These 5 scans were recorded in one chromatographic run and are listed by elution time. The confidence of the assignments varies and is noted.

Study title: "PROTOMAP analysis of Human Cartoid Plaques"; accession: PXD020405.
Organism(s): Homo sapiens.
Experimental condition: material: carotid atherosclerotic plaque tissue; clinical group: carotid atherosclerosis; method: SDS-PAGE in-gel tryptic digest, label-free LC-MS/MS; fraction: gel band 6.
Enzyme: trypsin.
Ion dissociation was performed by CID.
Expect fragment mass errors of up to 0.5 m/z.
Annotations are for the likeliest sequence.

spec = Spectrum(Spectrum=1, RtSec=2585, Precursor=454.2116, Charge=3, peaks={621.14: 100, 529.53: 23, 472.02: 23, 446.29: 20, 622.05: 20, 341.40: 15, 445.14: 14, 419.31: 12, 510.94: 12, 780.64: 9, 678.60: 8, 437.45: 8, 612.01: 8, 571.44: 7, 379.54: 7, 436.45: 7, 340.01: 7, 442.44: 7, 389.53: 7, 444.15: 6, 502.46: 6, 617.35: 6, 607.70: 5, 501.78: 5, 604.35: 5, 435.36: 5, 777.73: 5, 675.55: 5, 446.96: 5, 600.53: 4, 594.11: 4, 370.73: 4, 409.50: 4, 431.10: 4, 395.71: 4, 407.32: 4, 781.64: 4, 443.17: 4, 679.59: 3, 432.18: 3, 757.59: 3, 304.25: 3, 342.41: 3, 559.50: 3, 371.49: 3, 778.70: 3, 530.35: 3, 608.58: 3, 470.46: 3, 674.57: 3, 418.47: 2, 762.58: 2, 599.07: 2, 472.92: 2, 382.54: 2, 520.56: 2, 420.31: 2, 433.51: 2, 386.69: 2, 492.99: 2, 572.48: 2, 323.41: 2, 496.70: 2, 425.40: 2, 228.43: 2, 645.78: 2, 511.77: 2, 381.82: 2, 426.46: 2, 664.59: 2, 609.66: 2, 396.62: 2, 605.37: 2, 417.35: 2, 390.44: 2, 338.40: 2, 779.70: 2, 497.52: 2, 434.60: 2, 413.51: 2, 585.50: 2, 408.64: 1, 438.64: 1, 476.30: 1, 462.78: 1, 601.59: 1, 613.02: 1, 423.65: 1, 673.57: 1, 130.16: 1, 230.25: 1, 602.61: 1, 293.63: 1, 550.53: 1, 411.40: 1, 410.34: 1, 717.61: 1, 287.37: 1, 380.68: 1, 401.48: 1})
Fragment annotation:
529.53 → y9^2
472.02 → y8^2
446.29 → b7^2
341.40 → y3
419.31 → b3
510.94 → b8^2
571.44 → y5
604.35 → b5
757.59 → y6
304.25 → b2
470.46 → y4
420.31 → b3 M+1
572.48 → y5 M+1
605.37 → b5 M+1
Rank 1: C[+71.0371]EDGKWTEPPK
Estimated confidence: strong

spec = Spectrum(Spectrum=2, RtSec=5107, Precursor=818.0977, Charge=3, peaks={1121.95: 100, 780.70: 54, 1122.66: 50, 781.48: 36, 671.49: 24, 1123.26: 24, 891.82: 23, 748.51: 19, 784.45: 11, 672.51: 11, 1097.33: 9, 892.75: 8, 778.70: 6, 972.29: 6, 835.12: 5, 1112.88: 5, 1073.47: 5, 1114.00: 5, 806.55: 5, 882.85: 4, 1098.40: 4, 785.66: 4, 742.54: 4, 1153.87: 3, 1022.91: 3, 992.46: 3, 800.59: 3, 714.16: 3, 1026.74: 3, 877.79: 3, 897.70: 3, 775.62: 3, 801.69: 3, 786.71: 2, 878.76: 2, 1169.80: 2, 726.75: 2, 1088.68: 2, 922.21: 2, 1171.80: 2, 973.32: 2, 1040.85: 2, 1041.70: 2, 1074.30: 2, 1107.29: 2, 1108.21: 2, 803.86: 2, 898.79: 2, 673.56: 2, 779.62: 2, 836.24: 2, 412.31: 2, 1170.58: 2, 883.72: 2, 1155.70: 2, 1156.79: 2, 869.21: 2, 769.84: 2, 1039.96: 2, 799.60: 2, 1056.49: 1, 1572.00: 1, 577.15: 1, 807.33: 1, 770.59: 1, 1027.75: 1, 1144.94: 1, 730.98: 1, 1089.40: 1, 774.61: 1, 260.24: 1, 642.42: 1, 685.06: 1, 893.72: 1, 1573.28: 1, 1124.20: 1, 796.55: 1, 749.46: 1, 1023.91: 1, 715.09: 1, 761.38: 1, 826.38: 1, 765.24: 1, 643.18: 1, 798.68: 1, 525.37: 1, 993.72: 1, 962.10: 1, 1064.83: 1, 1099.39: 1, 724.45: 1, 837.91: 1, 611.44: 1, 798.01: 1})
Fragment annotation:
1121.95 → y19^2
780.70 → y20^3
671.49 → y6
891.82 → b15^2
748.51 → y19^3
784.45 → y7
672.51 → y6 M+1
1097.33 → b19^2
778.70 → b13^2
972.29 → y16^2
1112.88 → y19-H2O^2
1073.47 → y18^2
1153.87 → b20^2
1022.91 → y17^2
714.16 → b12^2
1026.74 → y9
897.70 → y8
1169.80 → b10
898.79 → y8 M+1
1027.75 → y9 M+1
Rank 1: LPPTTTC[+71.0371]QQQKEELLPAQDIK
Estimated confidence: moderate

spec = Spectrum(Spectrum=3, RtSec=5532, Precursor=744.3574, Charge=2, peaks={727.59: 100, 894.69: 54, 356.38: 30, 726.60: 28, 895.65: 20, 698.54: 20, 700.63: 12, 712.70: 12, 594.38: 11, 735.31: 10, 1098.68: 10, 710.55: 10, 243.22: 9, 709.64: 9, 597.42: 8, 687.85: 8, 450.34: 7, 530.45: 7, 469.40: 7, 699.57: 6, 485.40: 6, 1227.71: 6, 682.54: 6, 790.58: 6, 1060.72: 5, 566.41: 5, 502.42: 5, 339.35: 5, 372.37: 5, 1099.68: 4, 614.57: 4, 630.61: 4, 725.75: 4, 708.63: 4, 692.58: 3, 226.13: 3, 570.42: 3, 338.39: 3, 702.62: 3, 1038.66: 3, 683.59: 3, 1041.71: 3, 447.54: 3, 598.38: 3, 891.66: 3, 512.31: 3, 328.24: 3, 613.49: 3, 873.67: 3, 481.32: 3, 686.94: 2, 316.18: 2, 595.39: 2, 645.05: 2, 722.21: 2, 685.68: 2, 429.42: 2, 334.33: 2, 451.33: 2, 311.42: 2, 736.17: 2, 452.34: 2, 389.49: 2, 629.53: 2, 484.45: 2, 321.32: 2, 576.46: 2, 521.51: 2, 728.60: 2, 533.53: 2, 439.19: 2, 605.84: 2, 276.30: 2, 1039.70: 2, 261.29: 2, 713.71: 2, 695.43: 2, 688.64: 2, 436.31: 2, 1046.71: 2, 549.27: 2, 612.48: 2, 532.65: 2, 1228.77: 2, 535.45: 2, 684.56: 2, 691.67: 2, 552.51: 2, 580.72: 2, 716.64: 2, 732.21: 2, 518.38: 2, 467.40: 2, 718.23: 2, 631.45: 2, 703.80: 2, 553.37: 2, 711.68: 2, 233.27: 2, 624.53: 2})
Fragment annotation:
894.69 → y7
895.65 → y7 M+1
698.54 → y5
594.38 → b5
735.31 → precursor-H2O^2
1098.68 → y9
243.22 → b2-H2O
597.42 → y4
687.85 → y11^2
450.34 → y3
699.57 → y5 M+1
1227.71 → y10
790.58 → b7
566.41 → a5
372.37 → b3-H2O
1099.68 → y9 M+1
1038.66 → b9
1041.71 → y8
598.38 → y4 M+1
891.66 → b8
595.39 → b5 M+1
429.42 → b4-H2O
451.33 → y3 M+1
576.46 → b5-H2O
1039.70 → b9 M+1
1228.77 → y10 M+1
Rank 1: IFEGM[+15.9949]PVTFTC[+57.0215]R[+14.0157]
Estimated confidence: strong

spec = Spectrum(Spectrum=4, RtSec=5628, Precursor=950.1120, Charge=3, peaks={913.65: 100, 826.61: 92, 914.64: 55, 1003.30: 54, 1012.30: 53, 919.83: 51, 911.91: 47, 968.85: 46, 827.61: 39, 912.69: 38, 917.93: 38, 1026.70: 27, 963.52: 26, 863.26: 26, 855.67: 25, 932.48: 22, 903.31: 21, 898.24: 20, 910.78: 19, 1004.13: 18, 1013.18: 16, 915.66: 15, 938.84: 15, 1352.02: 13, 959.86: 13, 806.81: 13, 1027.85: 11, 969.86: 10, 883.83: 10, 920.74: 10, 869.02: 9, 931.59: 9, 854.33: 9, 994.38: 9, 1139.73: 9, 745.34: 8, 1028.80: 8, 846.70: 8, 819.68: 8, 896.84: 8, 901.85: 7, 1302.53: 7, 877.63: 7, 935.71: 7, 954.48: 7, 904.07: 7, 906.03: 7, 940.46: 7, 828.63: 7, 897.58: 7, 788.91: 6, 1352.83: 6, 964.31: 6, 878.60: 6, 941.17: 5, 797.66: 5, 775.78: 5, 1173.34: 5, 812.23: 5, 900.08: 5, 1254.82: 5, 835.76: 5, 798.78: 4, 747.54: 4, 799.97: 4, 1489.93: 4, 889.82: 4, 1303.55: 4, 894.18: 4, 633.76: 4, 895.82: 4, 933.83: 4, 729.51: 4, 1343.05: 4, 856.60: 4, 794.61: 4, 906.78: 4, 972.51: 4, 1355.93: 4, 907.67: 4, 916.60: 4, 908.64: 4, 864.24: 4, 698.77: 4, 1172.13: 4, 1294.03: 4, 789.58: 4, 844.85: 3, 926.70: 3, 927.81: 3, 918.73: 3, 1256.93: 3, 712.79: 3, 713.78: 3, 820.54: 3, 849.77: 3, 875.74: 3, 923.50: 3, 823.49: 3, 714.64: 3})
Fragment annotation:
913.65 → y8
826.61 → y7
914.64 → y8 M+1
1003.30 → b18-H2O^2
1012.30 → b18^2
919.83 → b17-H3PO4^2
911.91 → b16^2
968.85 → b17^2
827.61 → y7 M+1
917.93 → precursor-H3PO4^3
1026.70 → y9
863.26 → b16-H3PO4^2
855.67 → b15^2
903.31 → b16-H2O^2
1352.02 → b24^2
959.86 → b17-H2O^2
806.81 → b15-H3PO4^2
1027.85 → y9 M+1
1139.73 → y10
1254.82 → y11
729.51 → y6
1355.93 → y12
Rank 1: LS[+79.9663]PHAFKTESGEETDLISPPQEEVK
Estimated confidence: strong

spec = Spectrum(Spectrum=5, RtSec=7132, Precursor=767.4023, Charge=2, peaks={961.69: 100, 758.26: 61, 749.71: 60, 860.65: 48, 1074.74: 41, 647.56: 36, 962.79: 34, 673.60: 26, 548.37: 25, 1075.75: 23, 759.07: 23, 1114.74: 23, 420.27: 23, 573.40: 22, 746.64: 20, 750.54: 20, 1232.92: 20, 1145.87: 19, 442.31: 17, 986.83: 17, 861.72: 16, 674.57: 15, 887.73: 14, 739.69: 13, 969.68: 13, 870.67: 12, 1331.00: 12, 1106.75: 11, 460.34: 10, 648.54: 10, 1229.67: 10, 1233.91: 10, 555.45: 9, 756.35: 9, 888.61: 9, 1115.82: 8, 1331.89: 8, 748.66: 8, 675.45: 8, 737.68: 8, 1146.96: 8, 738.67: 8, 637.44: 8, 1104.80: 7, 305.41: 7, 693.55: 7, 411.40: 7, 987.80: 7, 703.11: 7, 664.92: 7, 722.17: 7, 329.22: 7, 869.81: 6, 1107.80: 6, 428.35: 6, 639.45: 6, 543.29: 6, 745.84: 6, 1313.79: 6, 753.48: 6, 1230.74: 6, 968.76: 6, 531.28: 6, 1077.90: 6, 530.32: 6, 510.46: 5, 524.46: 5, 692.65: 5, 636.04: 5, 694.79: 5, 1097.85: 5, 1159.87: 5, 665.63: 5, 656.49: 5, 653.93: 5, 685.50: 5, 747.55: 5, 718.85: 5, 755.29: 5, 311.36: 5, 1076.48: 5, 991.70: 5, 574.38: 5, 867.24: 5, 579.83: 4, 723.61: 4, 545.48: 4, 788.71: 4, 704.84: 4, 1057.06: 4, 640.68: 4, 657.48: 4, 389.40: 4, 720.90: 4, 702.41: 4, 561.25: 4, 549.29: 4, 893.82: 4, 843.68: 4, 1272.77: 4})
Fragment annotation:
961.69 → y9
758.26 → precursor-H2O^2
860.65 → y8
1074.74 → y10
647.56 → y6
962.79 → y9 M+1
673.60 → y13^2
548.37 → y5
1075.75 → y10 M+1
1114.74 → b11
420.27 → y4
573.40 → b6
746.64 → y7
1232.92 → y12
1145.87 → y11
442.31 → b5-H2O
986.83 → b10
861.72 → y8 M+1
887.73 → b9
969.68 → b10-NH3
870.67 → b9-NH3
1331.00 → b13
460.34 → b5
648.54 → y6 M+1
1229.67 → b12
1233.91 → y12 M+1
555.45 → b6-H2O
888.61 → b9 M+1
1115.82 → b11 M+1
1331.89 → b13 M+1
1146.96 → y11 M+1
305.41 → y3
987.80 → b10 M+1
1313.79 → b13-NH3
1230.74 → b12 M+1
968.76 → b10-H2O
1097.85 → b11-NH3
656.49 → b7-H2O
747.55 → y7 M+1
574.38 → b6 M+1
545.48 → a6
788.71 → b8
389.40 → b4
549.29 → y5 M+1
843.68 → y8-NH3
Rank 1: GMLSAITNVVQN[+0.9840]TGK
Estimated confidence: strong